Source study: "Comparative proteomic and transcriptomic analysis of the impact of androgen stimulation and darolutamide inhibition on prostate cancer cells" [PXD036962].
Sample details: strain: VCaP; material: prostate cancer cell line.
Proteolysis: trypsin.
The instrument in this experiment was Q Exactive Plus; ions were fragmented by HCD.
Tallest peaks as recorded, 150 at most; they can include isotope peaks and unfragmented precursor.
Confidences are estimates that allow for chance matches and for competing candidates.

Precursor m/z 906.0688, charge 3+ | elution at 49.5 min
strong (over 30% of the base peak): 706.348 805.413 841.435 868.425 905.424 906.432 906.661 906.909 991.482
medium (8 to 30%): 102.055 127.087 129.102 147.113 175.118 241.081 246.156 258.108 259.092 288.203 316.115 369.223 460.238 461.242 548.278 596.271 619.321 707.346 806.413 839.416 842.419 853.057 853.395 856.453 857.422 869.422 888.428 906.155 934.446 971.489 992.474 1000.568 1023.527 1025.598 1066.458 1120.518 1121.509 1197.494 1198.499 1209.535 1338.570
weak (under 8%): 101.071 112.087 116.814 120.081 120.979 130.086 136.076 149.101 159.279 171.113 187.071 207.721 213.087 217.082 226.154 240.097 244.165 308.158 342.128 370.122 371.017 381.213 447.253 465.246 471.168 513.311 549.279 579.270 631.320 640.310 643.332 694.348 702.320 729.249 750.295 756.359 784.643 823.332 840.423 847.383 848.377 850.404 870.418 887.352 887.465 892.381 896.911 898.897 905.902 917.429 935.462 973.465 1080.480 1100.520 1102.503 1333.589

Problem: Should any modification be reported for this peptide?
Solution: Yes, the following: oxidation on M3.

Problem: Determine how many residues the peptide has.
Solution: It contains 24 residues.

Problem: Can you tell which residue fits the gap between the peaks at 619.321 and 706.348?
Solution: Gap 87.027: serine (S), residue mass 87.032.

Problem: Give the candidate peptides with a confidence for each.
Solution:
* LLM(+15.99)EHLDPDEEEEEGEVSASTNAR - 99%

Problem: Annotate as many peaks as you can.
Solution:
- y7, 706.348
- y8, 805.413
- y10, 991.482
- b7, 868.425
- y6, 619.321
- E immonium, 102.055
- y5, 548.278
- y1, 175.118
- y7 isotope, 707.346
- y9, 934.446
- y8 isotope, 806.413
- b7 isotope, 869.422
- b10-H2O++, 596.271
- y4, 461.242
- b10, 1209.535
- b11, 1338.570
- y11, 1120.518
- internal-EEG, 316.115
- y2, 246.156
- b5, 640.310
- y11-H2O, 1102.503
- internal-PDEE, 471.168
- b9, 1080.480
- a7, 840.423
- y10-H2O, 973.465
- y5 isotope, 549.279
- b7-H2O, 850.404
- internal-PDE, 342.128
- b7 2nd isotope, 870.418
- y9-NH3, 917.429
- R-NH3 immonium, 112.087

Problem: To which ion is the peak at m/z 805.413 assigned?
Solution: m/z 805.413 is labelled y8, which refers to the last 8 residues (VSASTNAR), charge 1+.

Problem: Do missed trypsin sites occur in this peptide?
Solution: None were missed.